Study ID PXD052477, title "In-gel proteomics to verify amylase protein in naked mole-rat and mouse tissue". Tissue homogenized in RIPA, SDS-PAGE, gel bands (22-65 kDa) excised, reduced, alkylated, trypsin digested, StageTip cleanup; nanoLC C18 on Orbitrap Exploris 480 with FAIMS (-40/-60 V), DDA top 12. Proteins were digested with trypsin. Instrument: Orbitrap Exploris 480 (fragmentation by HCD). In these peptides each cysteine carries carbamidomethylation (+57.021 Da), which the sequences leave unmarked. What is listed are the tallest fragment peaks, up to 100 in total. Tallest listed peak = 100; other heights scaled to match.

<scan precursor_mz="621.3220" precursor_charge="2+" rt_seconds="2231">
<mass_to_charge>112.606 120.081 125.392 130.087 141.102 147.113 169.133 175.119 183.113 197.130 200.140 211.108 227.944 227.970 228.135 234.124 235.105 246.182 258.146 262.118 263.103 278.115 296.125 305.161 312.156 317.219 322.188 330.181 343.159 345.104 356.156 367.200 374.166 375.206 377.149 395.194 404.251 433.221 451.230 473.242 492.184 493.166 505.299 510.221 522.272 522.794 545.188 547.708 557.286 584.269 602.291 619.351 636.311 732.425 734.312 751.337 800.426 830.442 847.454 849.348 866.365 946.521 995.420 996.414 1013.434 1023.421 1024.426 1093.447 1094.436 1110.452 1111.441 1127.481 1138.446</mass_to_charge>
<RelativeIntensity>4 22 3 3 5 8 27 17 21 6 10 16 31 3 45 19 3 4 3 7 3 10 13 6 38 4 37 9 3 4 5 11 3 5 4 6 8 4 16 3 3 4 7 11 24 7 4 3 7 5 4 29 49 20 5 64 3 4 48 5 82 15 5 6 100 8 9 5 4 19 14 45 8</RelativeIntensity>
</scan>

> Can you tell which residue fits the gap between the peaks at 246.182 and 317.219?
A residue mass of 71.037, that of alanine (A), matches the observed gap of 71.037.

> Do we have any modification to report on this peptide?
Yes. Reportable: cyclisation to pyroglutamate on the N-terminus.

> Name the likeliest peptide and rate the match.
(pyro)-QSPVDINTSAVK
Estimated confidence: 99%
Also possible: none

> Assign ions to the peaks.
ion	m/z
y8	847.454
y7	732.425
y9	946.521
b3	296.125
a4	367.200
b5	510.221
b3-18	278.115
y1	147.113
y4	404.251
y5	505.299
b4	395.194
y2	246.182
y3	317.219
y1-17	130.087